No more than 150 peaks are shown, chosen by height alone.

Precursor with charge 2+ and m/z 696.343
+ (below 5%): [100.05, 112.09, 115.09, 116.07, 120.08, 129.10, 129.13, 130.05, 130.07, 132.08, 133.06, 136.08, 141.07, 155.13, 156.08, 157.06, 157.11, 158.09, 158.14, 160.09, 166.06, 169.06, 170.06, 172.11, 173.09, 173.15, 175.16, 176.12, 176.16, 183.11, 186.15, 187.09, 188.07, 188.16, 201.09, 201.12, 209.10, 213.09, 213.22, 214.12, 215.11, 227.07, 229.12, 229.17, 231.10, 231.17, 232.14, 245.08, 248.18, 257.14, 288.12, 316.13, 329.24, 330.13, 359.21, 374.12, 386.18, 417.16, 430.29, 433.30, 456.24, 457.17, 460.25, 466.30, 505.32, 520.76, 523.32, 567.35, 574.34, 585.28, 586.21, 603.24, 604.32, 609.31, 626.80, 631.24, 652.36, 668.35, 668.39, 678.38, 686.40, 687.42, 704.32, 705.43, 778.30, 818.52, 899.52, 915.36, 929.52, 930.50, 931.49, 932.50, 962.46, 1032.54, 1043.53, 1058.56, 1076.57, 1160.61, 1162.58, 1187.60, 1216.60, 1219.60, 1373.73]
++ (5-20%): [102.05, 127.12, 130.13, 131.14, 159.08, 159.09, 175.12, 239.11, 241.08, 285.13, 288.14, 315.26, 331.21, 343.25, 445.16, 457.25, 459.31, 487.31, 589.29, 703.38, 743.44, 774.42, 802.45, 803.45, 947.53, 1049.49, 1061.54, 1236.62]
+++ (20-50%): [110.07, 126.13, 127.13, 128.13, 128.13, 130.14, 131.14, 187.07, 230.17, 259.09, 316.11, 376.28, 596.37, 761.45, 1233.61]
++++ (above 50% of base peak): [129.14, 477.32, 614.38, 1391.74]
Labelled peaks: 102.05 Imm-E; 110.07 Imm-H; 120.08 Imm-F; 126.13 reporter ion; 127.12 reporter ion; 127.13 reporter ion; 128.13 reporter ion; 128.13 reporter ion; 129.13 reporter ion; 129.14 reporter ion; 130.13 reporter ion; 130.14 reporter ion; 131.14 reporter ion; 131.14 reporter ion; 159.08 a2; 159.09 Imm-W; 160.09 Imm-W iso1; 169.06 b2-H2O; 173.09 int. AE-CO; 187.07 b2; 188.07 b2 iso1; 201.09 int. AE; 230.17 whole tag; 231.10 int. EE-CO; 231.17 whole tag iso1; 239.11 int. HT; 241.08 int. EE-H2O; 257.14 int. FH-CO; 259.09 int. EE; 285.13 int. FH; 288.12 a3; 288.14 int. EW-CO; 316.11 b3; 316.13 int. EW; 330.13 int. AEE; 376.28 y1; 386.18 int. FHT; 417.16 a4; 445.16 b4; 459.31 y2-H2O; 477.32 y2; 596.37 y3-H2O; 603.24 a5; 614.38 y3; 631.24 b5; 743.44 y4-H2O; 761.45 y4; 778.30 b6; 915.36 b7; 929.52 y5-H2O; 930.50 y5-NH3; 947.53 y5; 1058.56 y6-H2O; 1076.57 y6; 1187.60 y7-H2O
Hits: {"DAEEWFHTK[+229.1629]": "high"}
Theoretical neutral mass: 1390.6720 Da
Source protein: Keratin, type I cytoskeletal 13 (KRT13, P13646)
Location: 291-299
Order not shown by the fragments: D1-A2

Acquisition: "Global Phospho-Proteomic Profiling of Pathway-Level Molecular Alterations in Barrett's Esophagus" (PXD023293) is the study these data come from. Sample from Homo sapiens. Experimental condition: material: esophageal biopsy; multiplexed: Barrett's esophagus, paired adjacent normal and non-Barrett's control biopsies. Protein cleavage by trypsin. Instrument used: Q Exactive HF-X. Charge deconvolution was applied to those fragments whose charge was readable.